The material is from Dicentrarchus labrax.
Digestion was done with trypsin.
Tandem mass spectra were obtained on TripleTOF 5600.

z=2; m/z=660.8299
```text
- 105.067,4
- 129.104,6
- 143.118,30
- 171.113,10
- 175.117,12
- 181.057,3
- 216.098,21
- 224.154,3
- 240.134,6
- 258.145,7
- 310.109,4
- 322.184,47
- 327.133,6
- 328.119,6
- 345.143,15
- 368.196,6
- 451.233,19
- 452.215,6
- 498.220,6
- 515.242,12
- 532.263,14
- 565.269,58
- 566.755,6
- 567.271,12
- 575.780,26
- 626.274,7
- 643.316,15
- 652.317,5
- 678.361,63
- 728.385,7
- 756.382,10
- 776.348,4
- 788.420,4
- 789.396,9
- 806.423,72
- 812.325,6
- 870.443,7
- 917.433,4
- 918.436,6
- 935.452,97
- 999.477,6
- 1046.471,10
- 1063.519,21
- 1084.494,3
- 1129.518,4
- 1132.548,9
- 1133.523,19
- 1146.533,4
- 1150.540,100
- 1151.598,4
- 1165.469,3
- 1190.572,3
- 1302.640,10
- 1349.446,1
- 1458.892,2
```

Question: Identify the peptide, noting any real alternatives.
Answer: GISQEQLNEFR
Match probability: 0.99
Other contenders: n/a

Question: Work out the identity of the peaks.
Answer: 175.117: y1; 322.184: y2; 451.233: y3; 565.269: y4; 678.361: y5; 806.423: y6; 935.452: y7; 1063.519: y8; 532.263: y8^2; 1150.540: y9; 575.780: y9^2; 171.113: b2; 258.145: b3; 515.242: b5; 643.316: b6; 756.382: b7; 870.443: b8; 999.477: b9; 1146.533: b10; 788.420: y6-H2O; 789.396: y6-NH3; 917.433: y7-H2O; 918.436: y7-NH3; 1046.471: y8-NH3; 1132.548: y9-H2O; 1133.523: y9-NH3; 567.271: y9-NH3^2; 240.134: b3-H2O; 368.196: b4-H2O; 498.220: b5-NH3; 626.274: b6-NH3; 1129.518: b10-NH3; 143.118: a2; 652.317: parent-NH3^2; 216.098: internal-SQ; 327.133: internal-SQE-H2O; 345.143: internal-SQE

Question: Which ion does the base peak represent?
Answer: It is y9 at m/z 1150.540: the last 9 residues (SQEQLNEFR), charge 1+.

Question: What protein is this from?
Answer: Alpha-actinin-3 (A0A8C4FFA3), residues 730 to 740; number of other genes with the same peptide: 19.